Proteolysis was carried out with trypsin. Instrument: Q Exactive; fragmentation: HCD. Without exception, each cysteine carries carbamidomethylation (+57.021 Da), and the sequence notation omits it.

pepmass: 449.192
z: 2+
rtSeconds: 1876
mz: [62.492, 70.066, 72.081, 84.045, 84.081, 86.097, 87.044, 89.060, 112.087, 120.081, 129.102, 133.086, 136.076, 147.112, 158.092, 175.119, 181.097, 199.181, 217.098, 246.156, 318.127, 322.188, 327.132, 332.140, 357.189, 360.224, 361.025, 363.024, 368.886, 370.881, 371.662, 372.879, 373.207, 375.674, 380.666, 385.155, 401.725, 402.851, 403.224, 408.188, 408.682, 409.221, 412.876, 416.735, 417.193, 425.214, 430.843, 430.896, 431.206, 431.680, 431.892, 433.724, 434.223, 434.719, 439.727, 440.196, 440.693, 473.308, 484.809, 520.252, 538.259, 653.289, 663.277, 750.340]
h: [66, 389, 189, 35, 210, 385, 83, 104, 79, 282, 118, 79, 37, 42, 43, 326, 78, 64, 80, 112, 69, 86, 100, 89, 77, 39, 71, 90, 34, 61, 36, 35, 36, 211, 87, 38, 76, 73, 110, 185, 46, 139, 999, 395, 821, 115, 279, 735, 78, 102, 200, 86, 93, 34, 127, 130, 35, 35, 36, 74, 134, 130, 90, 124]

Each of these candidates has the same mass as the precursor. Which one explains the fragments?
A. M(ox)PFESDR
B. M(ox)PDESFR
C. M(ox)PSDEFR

Candidate B. Totals of matched b and y ions: 4 for A, 7 for B and 5 for C.

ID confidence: firm
What each peak is: immonium P = 70.066; immonium E-H2O = 84.045; immonium R-NH3 = 112.087; immonium F = 120.081; y1-NH3 = 158.092; y1 = 175.119; b2-CH4SO = 181.097; a2 = 217.098; y2 = 322.188; y6 2+ = 375.674; y3 = 409.221; precursor-CH4SO 2+ = 417.193; y4-H2O = 520.252; y4 = 538.259; y5 = 653.289; y6 = 750.340